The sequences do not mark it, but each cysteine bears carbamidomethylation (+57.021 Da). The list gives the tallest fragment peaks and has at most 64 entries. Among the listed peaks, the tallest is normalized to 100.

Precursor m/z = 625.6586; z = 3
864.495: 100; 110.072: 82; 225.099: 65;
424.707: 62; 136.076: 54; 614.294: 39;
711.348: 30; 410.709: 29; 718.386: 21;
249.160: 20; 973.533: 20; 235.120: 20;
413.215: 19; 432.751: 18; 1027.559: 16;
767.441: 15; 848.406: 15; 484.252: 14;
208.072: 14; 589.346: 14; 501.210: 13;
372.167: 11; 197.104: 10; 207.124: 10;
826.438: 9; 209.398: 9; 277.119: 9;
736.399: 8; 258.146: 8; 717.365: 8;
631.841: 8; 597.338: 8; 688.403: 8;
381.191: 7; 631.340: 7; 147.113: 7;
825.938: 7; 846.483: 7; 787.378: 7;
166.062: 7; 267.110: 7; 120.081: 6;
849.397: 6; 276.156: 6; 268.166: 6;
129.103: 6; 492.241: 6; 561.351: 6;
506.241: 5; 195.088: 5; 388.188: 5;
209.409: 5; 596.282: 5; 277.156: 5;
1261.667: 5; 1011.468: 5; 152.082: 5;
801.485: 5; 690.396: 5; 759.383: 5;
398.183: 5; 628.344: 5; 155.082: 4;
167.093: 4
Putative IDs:
1) SHFELPHYPGLLAHQ[Deamidated]K (confidence 0.99)
Monoisotopic mass: 1873.9475 Da; Precursor error: +3.4 ppm; Intensity explained: 76%; Source protein: Mucin-7 (MUC7, Q8TAX7); Residues: 41-56; Neutral mass: 1873.954 Da; Stretches of unproven order: S1-H2, G10-L11
Labelled peaks:
110.07 imm H
120.08 imm F
129.10 y1-H2O
136.08 imm Y
147.11 y1
155.08 int(PG)
197.10 a2
207.12 int(PH-CO)
225.10 b2
235.12 int(PH)
258.15 y2-H2O
267.11 int(HQ[Deamidated])
268.17 int(PGL)
276.16 y2
277.12 int(FE)
372.17 b3
398.18 int(PHY)
413.22 y3
424.71 b7²⁺
432.75 y8²⁺
484.25 y4
501.21 b4
506.24 b8²⁺
589.35 int(PGLLAH)
596.28 b5-H2O
597.34 y5
614.29 b5
631.34 y11²⁺
631.84 y11²⁺ 13C
711.35 b6
767.44 y7
825.94 y14²⁺
826.44 y14²⁺ 13C
848.41 b7
864.50 y8
1011.47 b8
1027.56 y9
1261.67 y11

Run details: The sample under study is from Homo sapiens. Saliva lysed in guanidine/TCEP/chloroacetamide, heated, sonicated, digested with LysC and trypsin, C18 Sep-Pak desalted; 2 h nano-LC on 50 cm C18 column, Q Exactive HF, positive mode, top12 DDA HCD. Sample conditions: material: stimulated saliva; extract: LysC and trypsin digest; method: nano-LC C18 reversed phase, Q Exactive HF, top12 DDA HCD. Proteins were digested with trypsin. Ion dissociation was performed by HCD.